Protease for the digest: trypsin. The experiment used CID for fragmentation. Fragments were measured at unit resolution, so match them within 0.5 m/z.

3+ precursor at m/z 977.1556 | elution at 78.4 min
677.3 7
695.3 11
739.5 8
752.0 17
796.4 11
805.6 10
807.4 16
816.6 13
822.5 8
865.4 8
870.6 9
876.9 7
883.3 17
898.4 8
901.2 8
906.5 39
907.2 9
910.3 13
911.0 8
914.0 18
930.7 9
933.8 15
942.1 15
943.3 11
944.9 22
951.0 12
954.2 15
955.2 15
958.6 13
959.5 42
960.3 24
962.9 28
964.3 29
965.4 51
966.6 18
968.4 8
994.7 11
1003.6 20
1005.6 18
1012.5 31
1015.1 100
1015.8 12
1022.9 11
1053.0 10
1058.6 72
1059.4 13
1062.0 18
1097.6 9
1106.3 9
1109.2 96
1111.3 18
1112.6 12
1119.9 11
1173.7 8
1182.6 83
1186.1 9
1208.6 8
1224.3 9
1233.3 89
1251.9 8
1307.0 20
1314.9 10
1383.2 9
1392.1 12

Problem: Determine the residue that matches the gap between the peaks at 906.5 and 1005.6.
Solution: The interval measures 99.1 and matches valine (V), residue mass 99.1.

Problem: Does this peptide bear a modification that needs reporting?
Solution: No, nothing to report.

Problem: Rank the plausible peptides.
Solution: {"GDEYTFTSPNAEDIRDLVVTFLEGLK": "high"}

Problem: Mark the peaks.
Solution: 677.3 -> y18^3; 695.3 -> b6-18 or y12^2; 752.0 -> y13^2; 807.4 -> y7; 876.9 -> y23^3; 883.3 -> b8-18; 906.5 -> y8; 962.9 -> b17^2; 966.6 -> y17^2; 1005.6 -> y9; 1012.5 -> b18^2; 1015.1 -> y18^2; 1058.6 -> y19^2; 1062.0 -> b19^2; 1109.2 -> y20^2; 1173.7 -> y21-18^2; 1182.6 -> y21^2; 1186.1 -> b21^2; 1233.3 -> y22^2; 1307.0 -> b23^2; 1314.9 -> y23^2; 1392.1 -> b25^2

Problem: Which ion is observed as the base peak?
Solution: For m/z 1015.1, the assignment is y18^2: the last 18 residues (PNAEDIRDLVVTFLEGLK), charge 2+.

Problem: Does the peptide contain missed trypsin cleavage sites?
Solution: 1 in total, after R15.

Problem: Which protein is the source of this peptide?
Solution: Myosin-VIIa (A0A8W8J1D5), residues 1544 to 1569; it is shared, with other genes numbering 1.

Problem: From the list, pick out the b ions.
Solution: b17, b18, b19, b21, b23 and b25.